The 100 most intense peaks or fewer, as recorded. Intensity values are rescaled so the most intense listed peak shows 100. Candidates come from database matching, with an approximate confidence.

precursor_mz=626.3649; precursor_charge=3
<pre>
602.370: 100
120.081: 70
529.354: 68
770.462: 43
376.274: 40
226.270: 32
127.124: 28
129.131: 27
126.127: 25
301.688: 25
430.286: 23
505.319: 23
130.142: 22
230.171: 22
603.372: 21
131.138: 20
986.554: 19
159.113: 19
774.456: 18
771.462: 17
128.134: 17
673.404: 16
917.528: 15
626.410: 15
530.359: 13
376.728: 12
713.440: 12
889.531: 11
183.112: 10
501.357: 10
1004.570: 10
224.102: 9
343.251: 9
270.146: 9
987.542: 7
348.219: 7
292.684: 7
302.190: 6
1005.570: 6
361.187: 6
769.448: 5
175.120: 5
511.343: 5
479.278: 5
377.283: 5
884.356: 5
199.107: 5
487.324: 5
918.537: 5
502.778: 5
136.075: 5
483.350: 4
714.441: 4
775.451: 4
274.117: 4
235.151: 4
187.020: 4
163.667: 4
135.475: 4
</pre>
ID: [+229.1629]-LSVPSGFSVTAPEK[+229.1629] 0.99
Formula: C80[13C]8H143N17[15N]2O25
Calculated monoisotopic mass: 1876.0712 Da
Error: +0.9 ppm
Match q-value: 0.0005
Protein's organism: Homo sapiens
Precursor neutral mass: 1876.073 Da
Order taken from the database: P4-S5
Fragment assignments:
120.081	immonium F
126.127	reporter
127.124	reporter
128.134	reporter
129.131	reporter
130.142	reporter
131.138	reporter
230.171	cleaved tag
270.146	internal-TAP
292.684	y3-H2O++
301.688	y3++
302.190	y3++ 13C
343.251	b1
376.274	y1
430.286	b2
501.357	a3
505.319	y2
511.343	b3-H2O
529.354	b3
530.359	b3 13C
602.370	y3
603.372	y3 13C
673.404	y4
713.440	b5
714.441	b5 13C
770.462	b6
771.462	b6 13C
774.456	y5
889.531	a7
917.528	b7
918.537	b7 13C
986.554	b8-H2O
1004.570	b8
1005.570	b8 13C

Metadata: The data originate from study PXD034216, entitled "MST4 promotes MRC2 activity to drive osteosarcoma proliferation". The origin of the sample is Homo sapiens. The sample: strain: SaOS-2; material: osteosarcoma cells; tmt mix: MST4 overexpression and empty vector control, three replicates each. Protein cleavage by trypsin. Fragment spectra were generated by HCD and measured on Orbitrap Fusion.